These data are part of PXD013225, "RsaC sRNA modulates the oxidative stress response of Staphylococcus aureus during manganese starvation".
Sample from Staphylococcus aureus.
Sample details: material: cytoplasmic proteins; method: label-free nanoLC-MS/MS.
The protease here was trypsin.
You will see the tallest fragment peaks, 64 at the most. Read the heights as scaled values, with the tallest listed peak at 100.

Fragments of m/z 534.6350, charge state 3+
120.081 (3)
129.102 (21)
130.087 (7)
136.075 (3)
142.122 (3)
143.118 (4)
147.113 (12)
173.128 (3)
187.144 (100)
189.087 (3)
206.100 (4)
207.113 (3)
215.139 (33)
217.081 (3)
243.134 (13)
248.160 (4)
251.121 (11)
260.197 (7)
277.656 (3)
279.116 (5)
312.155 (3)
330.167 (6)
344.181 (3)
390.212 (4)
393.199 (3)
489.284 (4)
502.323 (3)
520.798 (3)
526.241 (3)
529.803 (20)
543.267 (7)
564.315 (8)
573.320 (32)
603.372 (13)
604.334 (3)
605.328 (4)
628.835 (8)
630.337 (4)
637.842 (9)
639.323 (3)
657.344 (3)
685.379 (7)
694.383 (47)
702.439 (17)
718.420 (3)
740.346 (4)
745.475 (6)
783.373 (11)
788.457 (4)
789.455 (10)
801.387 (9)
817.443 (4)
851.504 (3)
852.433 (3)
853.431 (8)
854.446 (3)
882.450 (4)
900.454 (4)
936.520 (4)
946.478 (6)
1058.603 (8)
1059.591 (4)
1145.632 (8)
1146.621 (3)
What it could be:
1. TILESPTDKKVGWK (very high)
Modified residues: none
Chemical formula: C73H120N18O22
Calculated monoisotopic mass: 1600.8825 Da
Intensity explained: 64%
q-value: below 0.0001
Residues the ladder does not order: T1-I2, P6-D8, G12-W13
Peak annotations:
m/z 147.113: y(1)
m/z 390.212: y(3)
m/z 489.284: y(4)
m/z 745.475: y(6)
m/z 1058.603: y(9)
m/z 529.803: y(9)++
m/z 1145.632: y(10)
m/z 573.320: y(10)++
m/z 637.842: y(11)++
m/z 694.383: y(12)++
m/z 215.139: b(2)
m/z 129.102: y(1)-H2O
m/z 130.087: y(1)-NH3
m/z 520.798: y(9)-H2O++
m/z 564.315: y(10)-H2O++
m/z 628.835: y(11)-H2O++
m/z 685.379: y(12)-H2O++
m/z 187.144: a(2)
m/z 189.087: ES-CO internal
m/z 217.081: ES internal
m/z 243.134: LE internal
m/z 312.155: LES-H2O internal
m/z 330.167: LES internal
Apparently also in the isolation window: EGGRTVGSGVVTEIIK, charge 3, m/z 534.63; its peaks: y(2) 260.197, y(4) 502.323, y(5) 603.372, y(6) 702.439, b(9) 801.387, b(10) 900.454